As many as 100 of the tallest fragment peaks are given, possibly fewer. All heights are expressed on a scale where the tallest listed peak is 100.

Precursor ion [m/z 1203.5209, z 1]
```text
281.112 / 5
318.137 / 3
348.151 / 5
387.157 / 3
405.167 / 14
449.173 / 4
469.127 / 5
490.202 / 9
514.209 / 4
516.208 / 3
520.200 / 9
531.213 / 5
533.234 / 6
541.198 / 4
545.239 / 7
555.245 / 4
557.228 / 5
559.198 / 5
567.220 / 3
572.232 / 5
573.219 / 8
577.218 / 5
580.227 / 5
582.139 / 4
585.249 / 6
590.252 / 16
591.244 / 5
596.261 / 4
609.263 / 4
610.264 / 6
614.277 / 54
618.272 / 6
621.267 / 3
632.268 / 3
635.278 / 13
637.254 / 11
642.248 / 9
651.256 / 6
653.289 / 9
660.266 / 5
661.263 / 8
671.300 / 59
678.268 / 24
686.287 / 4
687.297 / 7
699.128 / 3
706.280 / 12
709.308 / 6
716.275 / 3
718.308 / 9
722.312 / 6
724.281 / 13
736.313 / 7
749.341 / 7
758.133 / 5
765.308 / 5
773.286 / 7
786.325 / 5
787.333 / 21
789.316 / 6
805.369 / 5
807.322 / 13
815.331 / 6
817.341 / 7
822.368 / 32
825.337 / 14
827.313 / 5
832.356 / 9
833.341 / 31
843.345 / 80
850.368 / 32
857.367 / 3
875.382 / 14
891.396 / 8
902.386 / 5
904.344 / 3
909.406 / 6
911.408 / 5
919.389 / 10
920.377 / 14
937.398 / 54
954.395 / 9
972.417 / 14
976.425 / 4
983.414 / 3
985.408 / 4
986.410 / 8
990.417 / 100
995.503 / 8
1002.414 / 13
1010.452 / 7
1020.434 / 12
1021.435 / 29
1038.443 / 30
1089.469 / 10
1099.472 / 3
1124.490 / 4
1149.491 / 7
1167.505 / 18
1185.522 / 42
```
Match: NVFGDGPYSTF [almost certain]
Modifications: none | Calculated mass: 1202.5244 Da | Bonds covered: 10 of 10 | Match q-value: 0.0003 | Observed mass: 1202.514 Da | Stretches of unproven order: none
Labelled peaks: 614.277 = y5 | 671.300 = y6 | 786.325 = y7 | 843.345 = y8 | 990.417 = y9 | 1089.469 = y10 | 533.234 = b5 | 590.252 = b6 | 687.297 = b7 | 850.368 = b8 | 937.398 = b9 | 1038.443 = b10 | 596.261 = y5-H2O | 653.289 = y6-H2O | 825.337 = y8-H2O | 516.208 = b5-NH3 | 573.219 = b6-NH3 | 832.356 = b8-H2O | 833.341 = b8-NH3 | 919.389 = b9-H2O | 920.377 = b9-NH3 | 1020.434 = b10-H2O | 822.368 = a8 | 909.406 = a9 | 1010.452 = a10 | 1185.522 = precursor-H2O | 318.137 = GPY internal | 348.151 = PYS internal | 405.167 = GPYS internal

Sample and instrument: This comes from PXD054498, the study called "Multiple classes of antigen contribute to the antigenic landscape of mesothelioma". Source organism: Homo sapiens. Experimental condition: material: pleural effusion cells; clinical group: epithelioid malignant pleural mesothelioma; extract: HLA class I peptides (W6/32 immunoprecipitation). No protease step here; the peptides were measured undigested. The measurements were made on Bruker Daltonics timsTOF series.